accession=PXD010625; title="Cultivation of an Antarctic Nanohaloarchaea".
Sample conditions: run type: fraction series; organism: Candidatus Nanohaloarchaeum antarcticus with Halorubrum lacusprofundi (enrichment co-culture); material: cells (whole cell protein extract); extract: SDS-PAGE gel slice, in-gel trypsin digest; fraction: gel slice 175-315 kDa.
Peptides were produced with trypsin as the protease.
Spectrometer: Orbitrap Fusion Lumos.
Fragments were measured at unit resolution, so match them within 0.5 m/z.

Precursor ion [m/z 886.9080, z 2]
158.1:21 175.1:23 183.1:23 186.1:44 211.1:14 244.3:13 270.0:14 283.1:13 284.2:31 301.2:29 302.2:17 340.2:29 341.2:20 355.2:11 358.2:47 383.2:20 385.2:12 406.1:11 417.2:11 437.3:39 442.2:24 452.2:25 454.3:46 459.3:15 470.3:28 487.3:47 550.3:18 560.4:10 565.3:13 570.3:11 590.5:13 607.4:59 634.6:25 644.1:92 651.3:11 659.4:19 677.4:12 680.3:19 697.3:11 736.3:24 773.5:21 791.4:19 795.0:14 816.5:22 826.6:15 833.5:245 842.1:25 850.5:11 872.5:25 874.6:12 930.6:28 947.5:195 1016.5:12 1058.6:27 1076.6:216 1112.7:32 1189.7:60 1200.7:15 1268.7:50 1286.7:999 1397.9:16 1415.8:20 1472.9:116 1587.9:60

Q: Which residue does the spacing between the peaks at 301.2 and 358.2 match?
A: The gap equals 57.0 and corresponds to glycine (G), which has a residue mass of 57.0.

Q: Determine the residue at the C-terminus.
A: Residue: arginine (R).

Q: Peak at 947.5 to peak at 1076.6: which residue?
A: A difference of 129.1 is observed; it matches glutamate (E), residue mass 129.0.

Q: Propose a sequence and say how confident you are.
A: NADGEPIENPEGLFDR (confidence 0.99)

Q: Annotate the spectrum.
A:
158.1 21 ?
175.1 23 y1+
183.1 23 ?
186.1 44 b2+
211.1 14 ?
244.3 13 ?
270.0 14 ?
283.1 13 ?
284.2 31 b3-NH3+
301.2 29 b3+
302.2 17 ?
340.2 29 b4-H2O+
341.2 20 ?
355.2 11 ?
358.2 47 b4+
383.2 20 ?
385.2 12 ?
406.1 11 ?
417.2 11 ?
437.3 39 y3+
442.2 24 ?
452.2 25 ?
454.3 46 ?
459.3 15 ?
470.3 28 b5-NH3+
487.3 47 b5+
550.3 18 ?
560.4 10 ?
565.3 13 ?
570.3 11 ?
590.5 13 ?
607.4 59 y5+
634.6 25 ?
644.1 92 y11++
651.3 11 ?
659.4 19 ?
677.4 12 ?
680.3 19 b7-NH3+
697.3 11 ?
736.3 24 y6+
773.5 21 ?
791.4 19 ?
795.0 14 ?
816.5 22 y7-NH3+
826.6 15 ?
833.5 245 y7+
842.1 25 ?
850.5 11 ?
872.5 25 ?
874.6 12 ?
930.6 28 y8-NH3+
947.5 195 y8+
1016.5 12 ?
1058.6 27 y9-H2O+
1076.6 216 y9+
1112.7 32 ?
1189.7 60 y10+
1200.7 15 ?
1268.7 50 y11-H2O+
1286.7 999 y11+
1397.9 16 ?
1415.8 20 ?
1472.9 116 y13+
1587.9 60 y14+